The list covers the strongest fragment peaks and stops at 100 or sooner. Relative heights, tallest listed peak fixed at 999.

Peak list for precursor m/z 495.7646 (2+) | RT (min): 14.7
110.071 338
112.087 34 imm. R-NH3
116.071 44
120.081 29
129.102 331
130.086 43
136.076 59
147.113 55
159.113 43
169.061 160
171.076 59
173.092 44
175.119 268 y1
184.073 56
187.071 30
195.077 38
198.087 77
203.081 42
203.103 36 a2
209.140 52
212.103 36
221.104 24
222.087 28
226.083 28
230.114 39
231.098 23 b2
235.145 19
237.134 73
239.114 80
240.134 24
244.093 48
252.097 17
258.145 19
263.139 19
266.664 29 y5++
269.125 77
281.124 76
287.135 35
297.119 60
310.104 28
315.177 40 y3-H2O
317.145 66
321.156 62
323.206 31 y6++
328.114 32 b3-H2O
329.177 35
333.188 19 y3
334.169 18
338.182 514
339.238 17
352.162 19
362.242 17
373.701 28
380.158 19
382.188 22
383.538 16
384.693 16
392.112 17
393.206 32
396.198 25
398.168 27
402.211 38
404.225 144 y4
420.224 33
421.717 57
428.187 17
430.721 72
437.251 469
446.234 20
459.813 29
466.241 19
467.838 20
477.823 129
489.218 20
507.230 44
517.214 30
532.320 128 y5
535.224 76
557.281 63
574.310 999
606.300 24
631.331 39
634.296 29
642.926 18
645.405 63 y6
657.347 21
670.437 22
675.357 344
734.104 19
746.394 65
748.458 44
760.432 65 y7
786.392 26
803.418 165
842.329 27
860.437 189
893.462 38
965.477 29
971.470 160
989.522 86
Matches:
* ETDLKATGR - 0.90
Modifications: none | Calculated monoisotopic mass: 989.5142 Da | Precursor mass error: +0.5 ppm | Cleavages seen: 6 of 8 | Taxon: Homo sapiens | Precursor neutral mass: 989.515 Da | Residues whose order the peaks leave open: E1-T2, T7-G8
Likely also present: EGGATHVYR [z=2] - 187.071 -> b2 | 244.093 -> b3 | 338.182 -> y2 | 437.251 -> y3 | 574.310 -> y4 | 675.357 -> y5 | 746.394 -> y6 | 803.418 -> y7 | 860.437 -> y8

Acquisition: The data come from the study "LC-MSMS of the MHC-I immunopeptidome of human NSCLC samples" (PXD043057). Sample from Homo sapiens. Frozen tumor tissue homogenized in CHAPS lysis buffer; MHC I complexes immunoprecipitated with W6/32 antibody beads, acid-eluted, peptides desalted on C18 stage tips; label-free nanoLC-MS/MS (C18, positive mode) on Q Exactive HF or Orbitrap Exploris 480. Sample details: material: lung tumor tissue; clinical group: non-small cell lung carcinoma; extract: MHC class I immunoprecipitation (W6/32), eluted peptides. Enzyme: none (no digestion step).